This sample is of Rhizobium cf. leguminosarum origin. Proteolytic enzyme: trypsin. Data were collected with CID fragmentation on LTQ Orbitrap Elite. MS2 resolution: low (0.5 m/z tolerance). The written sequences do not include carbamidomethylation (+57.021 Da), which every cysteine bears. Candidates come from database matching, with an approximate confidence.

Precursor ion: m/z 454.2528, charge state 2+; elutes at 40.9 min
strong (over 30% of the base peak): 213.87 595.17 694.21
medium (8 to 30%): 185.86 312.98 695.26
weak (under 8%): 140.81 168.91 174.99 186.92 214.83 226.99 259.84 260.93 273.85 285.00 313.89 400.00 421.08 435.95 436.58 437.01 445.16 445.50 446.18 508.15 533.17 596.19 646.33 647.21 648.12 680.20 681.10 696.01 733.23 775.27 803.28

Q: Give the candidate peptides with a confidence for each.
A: NVVSSFVR (prob. 0.99)

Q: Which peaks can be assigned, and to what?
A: y1 174.99; y3 421.08; y4 508.15; y5 595.17; y6 694.21; b2 213.87; b3 312.98; b4 400.00; b7 733.23; a2 185.86; prec-18^2 445.16; y5 M+1 596.19; y6 M+1 695.26

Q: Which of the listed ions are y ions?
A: y1, y3, y4, y5 and y6.

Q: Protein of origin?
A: Flagellin (A4U53_31370, A0A179BG84, Rhizobium leguminosarum), residues 142 to 149; it is shared, with other genes numbering 9.

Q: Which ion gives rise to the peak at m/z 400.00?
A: Peak at m/z 400.00, assigned b4: the first 4 residues (NVVS), charge 1+.

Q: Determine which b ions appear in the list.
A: b2, b3, b4 and b7.